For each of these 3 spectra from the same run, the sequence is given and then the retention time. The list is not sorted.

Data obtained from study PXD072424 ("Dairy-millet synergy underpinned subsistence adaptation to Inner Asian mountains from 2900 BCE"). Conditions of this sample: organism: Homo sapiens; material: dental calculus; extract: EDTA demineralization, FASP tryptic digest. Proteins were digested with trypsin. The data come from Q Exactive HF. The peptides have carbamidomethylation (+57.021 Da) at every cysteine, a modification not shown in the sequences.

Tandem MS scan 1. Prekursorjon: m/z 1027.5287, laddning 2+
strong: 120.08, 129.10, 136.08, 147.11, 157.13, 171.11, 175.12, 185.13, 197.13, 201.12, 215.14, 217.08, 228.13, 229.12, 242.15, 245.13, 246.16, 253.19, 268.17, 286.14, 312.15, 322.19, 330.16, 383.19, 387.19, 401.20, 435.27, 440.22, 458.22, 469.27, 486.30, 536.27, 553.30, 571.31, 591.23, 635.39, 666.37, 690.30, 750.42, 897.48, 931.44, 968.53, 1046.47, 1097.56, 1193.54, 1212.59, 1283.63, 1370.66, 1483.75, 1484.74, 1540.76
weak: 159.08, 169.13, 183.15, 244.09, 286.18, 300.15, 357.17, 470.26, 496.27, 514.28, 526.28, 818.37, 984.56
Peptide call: ALTDLGLSADEAFDSILFR
Estimated confidence: 99%
Marked peaks:
175.12,y1
322.19,y2
435.27,y3
635.39,y5
750.42,y6
897.48,y7
968.53,y8
1097.56,y9
1212.59,y10
1283.63,y11
1370.66,y12
1483.75,y13
1540.76,y14
185.13,b2
286.18,b3
401.20,b4
514.28,b5
571.31,b6
268.17,b3-H2O
383.19,b4-H2O
496.27,b5-H2O
553.30,b6-H2O
666.37,b7-H2O
157.13,a2
486.30,a5
159.08,SA internal
171.11,LG internal
197.13,LT-H2O internal
201.12,LS internal
215.14,LT internal
217.08,TD internal
229.12,DL internal
286.14,DLG internal
312.15,LTD-H2O internal
330.16,LTD internal
387.19,TDLG internal
120.08,imm F
Recorded at 59.3 min

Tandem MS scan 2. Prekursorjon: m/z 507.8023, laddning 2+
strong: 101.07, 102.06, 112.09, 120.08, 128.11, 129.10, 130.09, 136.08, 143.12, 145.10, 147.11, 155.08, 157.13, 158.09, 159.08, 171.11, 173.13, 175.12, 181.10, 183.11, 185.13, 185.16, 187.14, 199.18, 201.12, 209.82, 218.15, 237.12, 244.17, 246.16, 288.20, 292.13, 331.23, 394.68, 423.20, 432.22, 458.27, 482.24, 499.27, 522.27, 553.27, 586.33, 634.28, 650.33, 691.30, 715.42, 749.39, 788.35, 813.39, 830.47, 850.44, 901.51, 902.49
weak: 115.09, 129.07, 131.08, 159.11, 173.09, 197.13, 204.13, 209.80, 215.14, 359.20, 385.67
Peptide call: IAGGNATVIAK
Estimated confidence: 99%
Marked peaks:
147.11,y1
218.15,y2
331.23,y3
830.47,y9
901.51,y10
185.13,b2
129.10,y1-H2O
130.09,y1-NH3
201.12,y2-NH3
157.13,a2
Recorded at 22.7 min

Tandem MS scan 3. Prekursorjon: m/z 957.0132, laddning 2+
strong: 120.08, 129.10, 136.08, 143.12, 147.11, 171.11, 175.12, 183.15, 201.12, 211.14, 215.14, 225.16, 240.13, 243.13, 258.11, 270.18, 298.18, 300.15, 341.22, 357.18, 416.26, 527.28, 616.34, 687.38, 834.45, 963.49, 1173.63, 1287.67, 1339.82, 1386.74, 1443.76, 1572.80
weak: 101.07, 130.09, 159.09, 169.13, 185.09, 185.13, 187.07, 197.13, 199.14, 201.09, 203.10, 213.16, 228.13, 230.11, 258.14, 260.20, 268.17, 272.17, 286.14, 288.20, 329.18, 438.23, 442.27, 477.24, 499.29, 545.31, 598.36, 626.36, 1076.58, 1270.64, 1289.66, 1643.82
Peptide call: GLVAEGVNPLEFAAEQLR
Estimated confidence: 99%
Marked peaks:
175.12,y1
288.20,y2
416.26,y3
545.31,y4
616.34,y5
687.38,y6
834.45,y7
963.49,y8
1076.58,y9
1173.63,y10
1287.67,y11
1386.74,y12
1443.76,y13
1572.80,y14
171.11,b2
270.18,b3
341.22,b4
527.28,b6
626.36,b7
1270.64,y11-NH3
143.12,a2
499.29,a6
183.15,PL-CO internal
187.07,EG internal
201.09,AE internal
211.14,PL internal
213.16,LV internal
215.14,LE-CO internal
230.11,EQ-CO internal
243.13,LE internal
258.11,EQ internal
286.14,EGV internal
300.15,VAE internal
357.18,VAEG internal
101.07,imm Q
120.08,imm F
Recorded at 57.2 min